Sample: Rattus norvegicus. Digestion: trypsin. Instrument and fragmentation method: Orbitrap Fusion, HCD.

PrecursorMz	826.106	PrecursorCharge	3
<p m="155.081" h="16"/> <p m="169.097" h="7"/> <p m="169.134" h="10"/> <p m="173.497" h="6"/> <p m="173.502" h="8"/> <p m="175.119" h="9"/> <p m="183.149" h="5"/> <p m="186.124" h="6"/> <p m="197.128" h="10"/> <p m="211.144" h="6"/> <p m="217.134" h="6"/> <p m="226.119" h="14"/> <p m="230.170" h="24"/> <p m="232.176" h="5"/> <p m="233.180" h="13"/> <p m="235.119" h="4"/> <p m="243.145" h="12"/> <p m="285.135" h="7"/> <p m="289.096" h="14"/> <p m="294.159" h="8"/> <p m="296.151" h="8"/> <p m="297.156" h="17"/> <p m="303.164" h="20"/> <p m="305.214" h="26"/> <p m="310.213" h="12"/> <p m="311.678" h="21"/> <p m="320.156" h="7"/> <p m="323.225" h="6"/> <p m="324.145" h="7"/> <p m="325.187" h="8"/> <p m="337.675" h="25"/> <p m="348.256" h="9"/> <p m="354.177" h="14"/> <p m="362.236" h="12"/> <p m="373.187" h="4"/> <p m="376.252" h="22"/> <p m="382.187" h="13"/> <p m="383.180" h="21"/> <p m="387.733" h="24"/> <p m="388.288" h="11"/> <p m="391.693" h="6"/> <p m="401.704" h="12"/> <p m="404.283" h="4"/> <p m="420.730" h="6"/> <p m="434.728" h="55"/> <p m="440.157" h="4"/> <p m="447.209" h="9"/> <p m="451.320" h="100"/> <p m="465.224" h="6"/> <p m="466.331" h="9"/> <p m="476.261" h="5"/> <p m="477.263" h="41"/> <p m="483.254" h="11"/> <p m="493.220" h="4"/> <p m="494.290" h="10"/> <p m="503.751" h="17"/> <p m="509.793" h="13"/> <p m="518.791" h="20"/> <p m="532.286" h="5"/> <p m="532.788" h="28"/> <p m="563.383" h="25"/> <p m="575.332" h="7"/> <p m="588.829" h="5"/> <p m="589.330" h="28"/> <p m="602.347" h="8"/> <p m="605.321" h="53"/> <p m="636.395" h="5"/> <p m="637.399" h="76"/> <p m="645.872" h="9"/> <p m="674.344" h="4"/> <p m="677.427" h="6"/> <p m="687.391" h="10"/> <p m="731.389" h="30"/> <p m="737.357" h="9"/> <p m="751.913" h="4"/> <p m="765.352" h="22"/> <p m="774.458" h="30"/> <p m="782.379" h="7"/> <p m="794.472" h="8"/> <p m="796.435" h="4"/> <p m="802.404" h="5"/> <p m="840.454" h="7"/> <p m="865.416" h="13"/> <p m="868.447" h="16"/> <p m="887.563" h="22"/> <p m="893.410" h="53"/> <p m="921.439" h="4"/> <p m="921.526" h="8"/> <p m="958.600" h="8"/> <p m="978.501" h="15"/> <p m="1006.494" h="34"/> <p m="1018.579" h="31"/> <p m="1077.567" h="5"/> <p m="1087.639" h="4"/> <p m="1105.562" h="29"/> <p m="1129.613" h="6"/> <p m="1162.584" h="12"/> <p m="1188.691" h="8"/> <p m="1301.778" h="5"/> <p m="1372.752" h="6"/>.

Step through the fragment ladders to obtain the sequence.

The precursor at m/z 826.106 with charge 3+ has a neutral mass of 2475.296 Da.

Reading the y ions from the C-terminus, with water plus a proton (19.018) as the start:
y1 451.320: +432.302 = K(+304.21)
y2 637.399: +186.079 = W
y3 774.458: +137.059 = H
y4 921.526: +147.068 = F
y5 1018.579: +97.053 = P
Whole peptide (MH+) minus the last y ion: 1457.72 = an unread stretch

b ladder from the N-terminus, baseline proton = 1.007:
b1 362.236: +361.229 = G with the terminal +304.21
b2 477.263: +115.027 = D
b3 605.321: +128.058 = Q
b4 765.352: +160.031 = C(+57.02)
b5 893.410: +128.058 = Q
b6 1006.494: +113.084 = L/I
b7 1105.562: +99.068 = V
b8 1162.584: +57.022 = G

b 1162.584 plus y 1018.579 differs from the neutral mass plus two protons by 296.15 = an unread stretch

What the steps support is [TMTpro]-GDQC[Carbamidomethyl]QLVG(296.15 Da)PFHWK[TMTpro]; they leave the rest open. L stands for leucine or isoleucine, which have the same mass.

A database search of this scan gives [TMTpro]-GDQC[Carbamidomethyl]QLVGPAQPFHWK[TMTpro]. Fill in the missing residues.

296.15 = PAQ (calculated 296.148)
The peptide's calculated mass is 2475.298 Da.

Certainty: 99%
Explained peaks: 451.320 = y1, 637.399 = y2, 605.321 = b3, 893.410 = b5, 477.263 = b2, 1006.494 = b6, 1018.579 = y5, 774.458 = y3, 1105.562 = b7, 305.214 = whole tag, 387.733 = y3++, 765.352 = b4, 297.156 = internal PAQ, 978.501 = a6, 354.177 = internal GPAQ, 226.119 = internal GPA, 509.793 = y5++, 865.416 = a5, 382.187 = internal PFH, 1162.584 = b8, 362.236 = b1, 737.357 = a4, 325.187 = internal VGPA, 921.526 = y4, 1129.613 = y6-NH3, 1077.567 = a7, 373.187 = internal QPF